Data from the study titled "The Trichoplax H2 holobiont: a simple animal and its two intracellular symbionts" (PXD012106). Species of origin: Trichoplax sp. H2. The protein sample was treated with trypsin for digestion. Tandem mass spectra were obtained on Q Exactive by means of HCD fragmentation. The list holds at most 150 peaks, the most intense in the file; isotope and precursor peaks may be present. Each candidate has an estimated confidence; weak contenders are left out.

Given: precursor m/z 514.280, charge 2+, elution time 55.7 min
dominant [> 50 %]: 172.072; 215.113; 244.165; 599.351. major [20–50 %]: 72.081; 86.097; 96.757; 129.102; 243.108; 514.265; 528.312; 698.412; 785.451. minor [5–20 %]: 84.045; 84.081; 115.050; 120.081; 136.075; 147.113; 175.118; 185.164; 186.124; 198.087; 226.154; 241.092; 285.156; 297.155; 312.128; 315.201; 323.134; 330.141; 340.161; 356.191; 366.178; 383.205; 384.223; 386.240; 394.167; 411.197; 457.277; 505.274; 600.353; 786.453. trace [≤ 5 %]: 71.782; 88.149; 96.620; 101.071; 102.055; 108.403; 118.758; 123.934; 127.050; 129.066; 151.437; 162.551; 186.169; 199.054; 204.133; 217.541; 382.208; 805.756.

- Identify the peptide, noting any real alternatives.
  GGGASVAAAAAPK
Probability correct: 0.99

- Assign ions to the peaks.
  147.11: y1, 244.17: y2, 315.20: y3, 386.24: y4, 457.28: y5, 528.31: y6, 599.35: y7, 698.41: y8, 785.45: y9, 115.05: b2, 172.07: b3, 243.11: b4, 330.14: b5, 129.10: y1-H2O, 226.15: y2-H2O, 384.22: y9-H2O^2+, 312.13: b5-H2O, 411.20: b6-H2O, 215.11: a4, 505.27: prec-H2O^2+, 101.07: internal GA-CO, 129.07: internal GA, 285.16: internal AAAA, 72.08: imm(V), 84.08: imm(K-NH3), 600.35: y7 isotope, 786.45: y9 isotope

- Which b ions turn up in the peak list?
  b2, b3, b4 and b5.

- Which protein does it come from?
  Macro domain-containing protein (TRIADDRAFT_50221, B3RVS6, Trichoplax adhaerens), residues 120 to 132.